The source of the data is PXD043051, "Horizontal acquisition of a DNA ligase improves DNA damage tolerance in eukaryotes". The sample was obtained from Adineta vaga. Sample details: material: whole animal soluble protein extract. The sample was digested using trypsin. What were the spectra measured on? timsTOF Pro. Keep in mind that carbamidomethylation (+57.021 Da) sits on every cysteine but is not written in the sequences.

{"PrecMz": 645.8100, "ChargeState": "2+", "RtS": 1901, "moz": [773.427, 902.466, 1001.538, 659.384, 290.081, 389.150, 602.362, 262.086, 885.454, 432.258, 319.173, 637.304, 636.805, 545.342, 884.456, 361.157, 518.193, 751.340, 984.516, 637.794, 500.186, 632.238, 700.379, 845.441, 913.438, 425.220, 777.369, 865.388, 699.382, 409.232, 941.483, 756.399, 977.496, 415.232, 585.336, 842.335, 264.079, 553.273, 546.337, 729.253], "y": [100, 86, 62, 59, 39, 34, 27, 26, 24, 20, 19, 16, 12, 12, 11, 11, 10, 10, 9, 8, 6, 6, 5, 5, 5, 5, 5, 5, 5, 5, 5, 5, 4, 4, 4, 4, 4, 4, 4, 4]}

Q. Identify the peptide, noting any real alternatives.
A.
- CEVENGGLLGSR (99%)

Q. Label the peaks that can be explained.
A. 262.086 = a2; 290.081 = b2; 319.173 = y3; 361.157 = a3; 389.150 = b3; 415.232 = y4-NH3; 432.258 = y4; 500.186 = b4-H2O; 518.193 = b4; 545.342 = y5; 585.336 = y6-NH3; 602.362 = y6; 632.238 = b5; 636.805 = precursor-H2O++; 637.304 = precursor-H2O++ isotope; 659.384 = y7; 729.253 = b7-NH3; 756.399 = y8-NH3; 773.427 = y8; 842.335 = b8-NH3; 884.456 = y9-H2O; 902.466 = y9; 984.516 = y10-NH3; 1001.538 = y10

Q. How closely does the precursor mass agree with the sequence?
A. The theoretical value, m/z 645.8090, yields a relative error of +1.6 ppm.

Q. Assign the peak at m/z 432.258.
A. Peak at m/z 432.258, assigned y4: the last 4 residues (LGSR), charge 1+.

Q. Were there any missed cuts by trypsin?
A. No missed sites.

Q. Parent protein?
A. Pyruvate kinase (XAT740_LOCUS15927, A0A814KNN7, Adineta ricciae), residues 522 to 533 (shared; other genes: 9).